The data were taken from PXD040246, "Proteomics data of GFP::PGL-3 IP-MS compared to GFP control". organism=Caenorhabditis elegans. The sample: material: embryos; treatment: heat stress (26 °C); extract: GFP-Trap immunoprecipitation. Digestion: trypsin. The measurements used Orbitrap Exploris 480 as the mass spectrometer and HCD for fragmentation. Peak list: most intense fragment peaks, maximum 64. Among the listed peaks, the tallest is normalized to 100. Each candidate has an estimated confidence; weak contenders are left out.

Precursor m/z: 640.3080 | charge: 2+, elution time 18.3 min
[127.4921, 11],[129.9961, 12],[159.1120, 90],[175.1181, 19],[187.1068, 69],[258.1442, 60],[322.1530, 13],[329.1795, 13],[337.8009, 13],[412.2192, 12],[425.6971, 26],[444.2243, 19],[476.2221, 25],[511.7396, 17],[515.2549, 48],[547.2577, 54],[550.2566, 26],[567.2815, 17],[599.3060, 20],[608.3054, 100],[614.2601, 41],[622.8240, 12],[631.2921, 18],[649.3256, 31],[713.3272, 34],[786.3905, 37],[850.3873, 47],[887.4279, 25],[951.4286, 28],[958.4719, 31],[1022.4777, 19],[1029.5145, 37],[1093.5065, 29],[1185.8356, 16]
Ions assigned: precursor-64(2+) 608.3054; a_2 159.1120; b_2 187.1068; b_3 258.1442; y_9(2+) 547.2577; y_9-64(2+) 515.2549; y_6 850.3873; y_4 614.2601; y_9-64 1029.5145; y_6-64 786.3905; y_5 713.3272; b_9 958.4719; y_5-64 649.3256; y_9 1093.5065; y_7 951.4286; y_4-64 550.2566; y_6(2+) 425.6971; y_7(2+) 476.2221; y_8 1022.4777; y_1 175.1181; y_7-64(2+) 444.2243; y_8(2+) 511.7396; b_6 567.2815; b_4 329.1795; y_2 322.1530; b_5-18 412.2192
Best candidate: SVAATHVYEM(ox)R
Confidence: very strong
Alternatives: nothing close
Mods: oxidation on M10 | Error: -1.0 ppm | Intensity explained: 88% | Bond coverage: 8 of 10 | Neutral mass: 1278.601 Da | Specificity: one end was not made by the enzyme | Order not fixed by the main ion series: S1-V2, Y8-E9